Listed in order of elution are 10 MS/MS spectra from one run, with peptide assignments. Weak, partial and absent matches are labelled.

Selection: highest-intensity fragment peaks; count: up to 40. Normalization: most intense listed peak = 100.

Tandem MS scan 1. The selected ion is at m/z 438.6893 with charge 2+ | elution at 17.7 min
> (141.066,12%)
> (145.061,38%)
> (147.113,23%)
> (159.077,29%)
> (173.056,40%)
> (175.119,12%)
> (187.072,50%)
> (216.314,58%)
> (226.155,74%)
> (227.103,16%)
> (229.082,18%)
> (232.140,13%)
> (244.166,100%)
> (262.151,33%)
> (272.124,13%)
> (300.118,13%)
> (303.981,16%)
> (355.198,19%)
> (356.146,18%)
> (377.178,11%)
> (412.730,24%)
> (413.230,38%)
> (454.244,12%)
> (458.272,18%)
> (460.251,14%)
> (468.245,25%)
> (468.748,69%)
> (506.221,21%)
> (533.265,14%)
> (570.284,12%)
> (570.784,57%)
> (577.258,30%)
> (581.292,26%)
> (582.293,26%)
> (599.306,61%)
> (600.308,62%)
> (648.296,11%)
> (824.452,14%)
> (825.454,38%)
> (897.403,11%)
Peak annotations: 175.119 y1, 262.151 y2, 377.178 y3, 506.221 y4, 577.258 y5, 648.296 y6, 229.082 b2, 300.118 b3, 272.124 a3
Best candidate: (+42.01)-ADAAEDSR
Est. probability: 0.90
Lower-ranked matches: none found
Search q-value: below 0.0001 | Protein: Pre-rRNA-processing protein TSR2 homolog (TSR2, Q3T090) | Neutral mass: 875.364 Da

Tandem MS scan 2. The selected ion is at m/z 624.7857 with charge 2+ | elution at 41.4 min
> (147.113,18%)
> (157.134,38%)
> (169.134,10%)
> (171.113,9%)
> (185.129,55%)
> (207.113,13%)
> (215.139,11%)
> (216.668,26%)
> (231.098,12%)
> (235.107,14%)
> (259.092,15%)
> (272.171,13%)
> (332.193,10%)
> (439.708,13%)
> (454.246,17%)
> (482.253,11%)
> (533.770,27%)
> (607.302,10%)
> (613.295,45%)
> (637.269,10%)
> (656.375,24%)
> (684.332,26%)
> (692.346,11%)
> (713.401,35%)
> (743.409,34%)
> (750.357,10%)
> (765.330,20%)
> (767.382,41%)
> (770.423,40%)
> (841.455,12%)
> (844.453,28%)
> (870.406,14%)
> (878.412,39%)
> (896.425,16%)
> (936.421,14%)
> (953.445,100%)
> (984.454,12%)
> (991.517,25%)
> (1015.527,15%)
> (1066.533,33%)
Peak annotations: 272.171 y2, 613.295 y5, 684.332 y6, 870.406 y7, 984.454 y8
Best candidate: YTNWAPDEPR
Est. probability: 0.90
Lower-ranked matches: none found
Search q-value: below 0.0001 | Protein: Mannose receptor C-type 1 (MRC1, A0ABI0P281) | Neutral mass: 1247.557 Da
Likely interfering peptide: EEFTSGGPLGQK (2+, m/z 625.31): 147.113 y1, 259.092 b2, 332.193 y3, 656.375 y7, 743.409 y8, 844.453 y9, 991.517 y10

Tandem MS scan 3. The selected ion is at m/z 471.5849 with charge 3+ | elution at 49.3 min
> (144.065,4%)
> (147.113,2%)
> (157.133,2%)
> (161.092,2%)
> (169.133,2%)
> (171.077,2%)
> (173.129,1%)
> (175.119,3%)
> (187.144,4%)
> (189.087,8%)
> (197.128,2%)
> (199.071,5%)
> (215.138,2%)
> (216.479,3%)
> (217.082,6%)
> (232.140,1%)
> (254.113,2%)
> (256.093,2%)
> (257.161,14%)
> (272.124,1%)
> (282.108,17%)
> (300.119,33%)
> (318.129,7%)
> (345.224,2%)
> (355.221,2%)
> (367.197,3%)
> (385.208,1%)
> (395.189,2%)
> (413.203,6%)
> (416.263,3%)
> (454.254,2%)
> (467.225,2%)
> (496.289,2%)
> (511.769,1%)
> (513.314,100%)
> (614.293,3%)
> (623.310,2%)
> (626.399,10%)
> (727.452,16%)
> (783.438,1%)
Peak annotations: 147.113 y1, 783.438 y7, 189.087 b2, 511.769 y9-18^2, 171.077 b2-18, 161.092 a2
Best candidate: TSALEQADHLSIK
Est. probability: 0.90
Lower-ranked matches: none found
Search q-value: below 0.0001 | Protein: Golgin A4 (GOLGA4, A0A3Q1N365) | Neutral mass: 1411.733 Da

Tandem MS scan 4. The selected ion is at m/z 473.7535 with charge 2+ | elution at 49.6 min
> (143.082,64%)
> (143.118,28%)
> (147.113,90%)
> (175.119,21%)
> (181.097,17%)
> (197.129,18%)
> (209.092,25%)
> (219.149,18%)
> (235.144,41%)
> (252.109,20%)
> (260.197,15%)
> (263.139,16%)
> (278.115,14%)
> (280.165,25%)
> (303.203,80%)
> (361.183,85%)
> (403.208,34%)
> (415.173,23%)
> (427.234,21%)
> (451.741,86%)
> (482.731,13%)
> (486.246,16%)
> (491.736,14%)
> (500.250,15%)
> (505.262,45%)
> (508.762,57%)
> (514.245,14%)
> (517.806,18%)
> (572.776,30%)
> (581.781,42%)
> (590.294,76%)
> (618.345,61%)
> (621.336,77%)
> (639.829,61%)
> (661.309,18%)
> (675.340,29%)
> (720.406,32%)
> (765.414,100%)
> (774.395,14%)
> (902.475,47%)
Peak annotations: 175.119 y1, 361.183 y3, 621.336 y5, 720.406 y6, 209.092 b2-18
Best candidate: EPVFLGER
Est. probability: 0.95
Lower-ranked matches: none found
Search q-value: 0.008 | Neutral mass: 945.492 Da
Likely interfering peptide: AAVYNHFISDGVK (3+, m/z 474.24): 143.082 b2, 147.113 y1, 303.203 y3, 505.262 y5, 618.345 y6, 765.414 y7, 902.475 y8

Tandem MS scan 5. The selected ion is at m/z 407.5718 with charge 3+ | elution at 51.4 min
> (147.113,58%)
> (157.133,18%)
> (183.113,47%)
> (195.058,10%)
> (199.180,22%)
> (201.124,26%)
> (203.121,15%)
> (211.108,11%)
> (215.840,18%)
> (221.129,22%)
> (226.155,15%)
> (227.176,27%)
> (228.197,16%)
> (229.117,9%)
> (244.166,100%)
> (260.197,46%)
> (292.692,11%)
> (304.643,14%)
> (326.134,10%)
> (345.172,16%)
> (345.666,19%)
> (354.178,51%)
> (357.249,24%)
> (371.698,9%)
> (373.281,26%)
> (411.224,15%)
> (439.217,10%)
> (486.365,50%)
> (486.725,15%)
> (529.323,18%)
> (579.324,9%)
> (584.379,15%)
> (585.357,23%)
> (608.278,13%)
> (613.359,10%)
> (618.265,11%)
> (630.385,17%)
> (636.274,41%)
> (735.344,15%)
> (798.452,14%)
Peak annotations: 147.113 y1, 260.197 y2, 373.281 y3, 486.365 y4, 529.323 y9^2, 636.274 b5, 735.344 b6, 618.265 b5-18, 608.278 a5
Best candidate: YDRNSVLLIK
Est. probability: 0.99
Lower-ranked matches: none found
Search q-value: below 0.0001 | Protein: Hemopexin (HPX, Q3SZV7) | Neutral mass: 1219.694 Da

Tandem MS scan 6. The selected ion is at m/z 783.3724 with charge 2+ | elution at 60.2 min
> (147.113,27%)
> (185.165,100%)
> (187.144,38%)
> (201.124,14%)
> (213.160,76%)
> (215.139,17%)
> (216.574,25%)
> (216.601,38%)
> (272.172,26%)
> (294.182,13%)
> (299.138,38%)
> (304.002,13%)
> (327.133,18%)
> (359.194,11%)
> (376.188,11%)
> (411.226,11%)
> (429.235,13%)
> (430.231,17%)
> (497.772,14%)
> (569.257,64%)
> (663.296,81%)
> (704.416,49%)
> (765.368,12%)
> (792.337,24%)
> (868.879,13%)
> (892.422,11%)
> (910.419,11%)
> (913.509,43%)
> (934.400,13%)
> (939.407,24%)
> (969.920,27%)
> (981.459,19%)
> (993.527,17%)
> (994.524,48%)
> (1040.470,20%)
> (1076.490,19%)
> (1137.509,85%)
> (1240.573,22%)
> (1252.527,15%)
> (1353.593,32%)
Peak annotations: 147.113 y1, 663.296 y5, 792.337 y6, 939.407 y7, 1137.509 y9, 569.257 y9^2, 1252.527 y10, 1353.593 y11, 213.160 b2, 429.235 b4, 411.226 b4-18, 185.165 a2, 201.124 VT internal
Best candidate: LVTDPTFEPC(+57.02)QMK
Est. probability: 0.99
Lower-ranked matches: none found
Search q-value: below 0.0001 | Protein: Pitrilysin metalloproteinase 1 (PITRM1, F1MFA3) | Neutral mass: 1564.730 Da

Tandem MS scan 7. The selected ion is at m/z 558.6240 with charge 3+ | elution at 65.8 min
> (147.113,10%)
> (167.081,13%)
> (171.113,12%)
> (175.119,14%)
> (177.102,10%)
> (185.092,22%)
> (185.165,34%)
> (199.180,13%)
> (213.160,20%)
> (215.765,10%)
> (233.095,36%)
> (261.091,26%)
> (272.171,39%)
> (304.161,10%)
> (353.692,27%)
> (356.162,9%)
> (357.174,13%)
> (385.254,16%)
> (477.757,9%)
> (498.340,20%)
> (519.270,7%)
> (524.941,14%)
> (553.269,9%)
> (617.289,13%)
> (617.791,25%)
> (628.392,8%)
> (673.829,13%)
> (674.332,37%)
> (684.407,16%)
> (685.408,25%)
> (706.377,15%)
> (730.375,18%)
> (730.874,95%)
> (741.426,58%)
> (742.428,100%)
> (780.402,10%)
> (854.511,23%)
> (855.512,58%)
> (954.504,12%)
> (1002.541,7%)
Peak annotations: 147.113 y1, 954.504 y8, 477.757 y8^2, 524.941 y14^3, 519.270 y9-18^2, 171.113 a2
Best candidate: TPGYVTTPHTMDLLK
Est. probability: 0.60
Lower-ranked matches: none found
Neutral mass: 1672.850 Da
Likely interfering peptide: EMLGGEIIPR (2+, m/z 557.80): 175.119 y1, 261.091 b2, 272.171 y2, 385.254 y3, 498.340 y4, 684.407 y6, 741.426 y7, 854.511 y8

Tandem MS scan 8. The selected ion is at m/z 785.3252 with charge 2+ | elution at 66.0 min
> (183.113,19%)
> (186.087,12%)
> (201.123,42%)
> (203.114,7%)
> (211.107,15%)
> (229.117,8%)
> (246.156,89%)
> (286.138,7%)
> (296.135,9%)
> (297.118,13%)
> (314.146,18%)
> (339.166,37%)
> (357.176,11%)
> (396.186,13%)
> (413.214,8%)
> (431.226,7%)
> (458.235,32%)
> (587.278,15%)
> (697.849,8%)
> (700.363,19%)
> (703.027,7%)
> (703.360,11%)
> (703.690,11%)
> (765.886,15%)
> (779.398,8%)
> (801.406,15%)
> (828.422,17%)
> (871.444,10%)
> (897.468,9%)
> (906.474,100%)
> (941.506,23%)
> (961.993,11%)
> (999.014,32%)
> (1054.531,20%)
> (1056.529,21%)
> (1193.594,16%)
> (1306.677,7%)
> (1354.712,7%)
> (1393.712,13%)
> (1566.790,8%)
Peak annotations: 286.138 b3, 587.278 b6
Best candidate: GLDIGMM(+15.99)DMC(+57.02)PGEK
Est. probability: 0.20
Lower-ranked matches: GLDIGM(+15.99)MDMC(+57.02)PGEK, probability 0.20; GLDIGMMDM(+15.99)C(+57.02)PGEK, probability 0.20
The fragments leave the site open.
Neutral mass: 1568.636 Da
Likely interfering peptide: EVQGQPLAHSLHDLQLEPDAR (3+, m/z 785.07): 229.117 b2, 246.156 y2, 357.176 b3, 458.235 y4, 700.363 y6, 828.422 y7, 941.506 y8, 1056.529 y9, 1193.594 y10, 1306.677 y11, 1393.712 y12

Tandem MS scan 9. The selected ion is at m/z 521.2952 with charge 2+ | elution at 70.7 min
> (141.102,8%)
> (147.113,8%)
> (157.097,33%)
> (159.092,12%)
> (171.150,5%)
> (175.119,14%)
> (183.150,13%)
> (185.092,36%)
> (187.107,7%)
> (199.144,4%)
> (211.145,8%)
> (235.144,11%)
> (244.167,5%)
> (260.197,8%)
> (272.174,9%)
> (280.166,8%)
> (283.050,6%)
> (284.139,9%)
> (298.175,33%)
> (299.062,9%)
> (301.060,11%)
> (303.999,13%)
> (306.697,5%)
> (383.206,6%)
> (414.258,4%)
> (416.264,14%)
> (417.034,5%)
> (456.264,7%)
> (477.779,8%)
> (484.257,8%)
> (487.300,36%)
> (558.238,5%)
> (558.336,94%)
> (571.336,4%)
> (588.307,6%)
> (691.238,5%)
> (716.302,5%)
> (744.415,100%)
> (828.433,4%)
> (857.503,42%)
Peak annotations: 175.119 y1, 416.264 y4, 487.300 y5, 558.336 y6, 744.415 y7, 857.503 y8, 477.779 y9^2, 185.092 b2, 298.175 b3, 484.257 b4, 280.166 b3-18, 157.097 a2, 456.264 a4, 183.150 PL-28 internal, 211.145 PL internal, 159.092 imm. W
Best candidate: SPLWAAGLAR
Est. probability: 0.99
Lower-ranked matches: none found
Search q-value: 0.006 | Protein: Muellerian-inhibiting factor (AMH, P03972) | Neutral mass: 1040.576 Da

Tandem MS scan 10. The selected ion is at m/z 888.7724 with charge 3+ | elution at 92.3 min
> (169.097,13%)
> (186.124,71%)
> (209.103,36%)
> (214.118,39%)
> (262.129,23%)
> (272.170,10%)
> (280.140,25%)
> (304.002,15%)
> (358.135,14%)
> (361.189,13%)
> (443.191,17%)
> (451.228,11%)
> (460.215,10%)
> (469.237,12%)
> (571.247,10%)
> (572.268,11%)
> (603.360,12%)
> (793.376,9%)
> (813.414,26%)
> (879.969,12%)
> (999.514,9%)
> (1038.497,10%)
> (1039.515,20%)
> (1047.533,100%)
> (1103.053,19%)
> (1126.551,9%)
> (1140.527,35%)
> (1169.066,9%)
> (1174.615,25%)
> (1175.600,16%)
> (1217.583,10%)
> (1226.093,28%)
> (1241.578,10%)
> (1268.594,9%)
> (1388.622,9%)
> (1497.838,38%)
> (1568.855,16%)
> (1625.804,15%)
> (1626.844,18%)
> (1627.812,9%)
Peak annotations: 572.268 y4, 813.414 y6, 1140.527 y9, 1268.594 y10, 1625.804 y13, 1047.533 y18^2, 1169.066 y20^2, 1226.093 y21^2, 214.118 b2, 443.191 b4, 571.247 b5, 1103.053 y19-17^2, 1217.583 y21-17^2, 1038.497 b19-17^2, 186.124 a2, 358.135 NDQ internal, 469.237 PSGNL internal
Best candidate: NVNDQPSGNLPFLKPDDIQYFDK
Est. probability: 0.90
Lower-ranked matches: none found
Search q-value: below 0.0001 | Protein: Splicing factor 3B subunit 1 (SF3B1, A0AAA9TIM0) | Neutral mass: 2663.295 Da

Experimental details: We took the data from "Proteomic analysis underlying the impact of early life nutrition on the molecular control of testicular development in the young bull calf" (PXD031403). Sample: Bos taurus. Experimental condition: material: testes parenchyma. Digested with trypsin. Instrument: Q Exactive (fragmentation by HCD).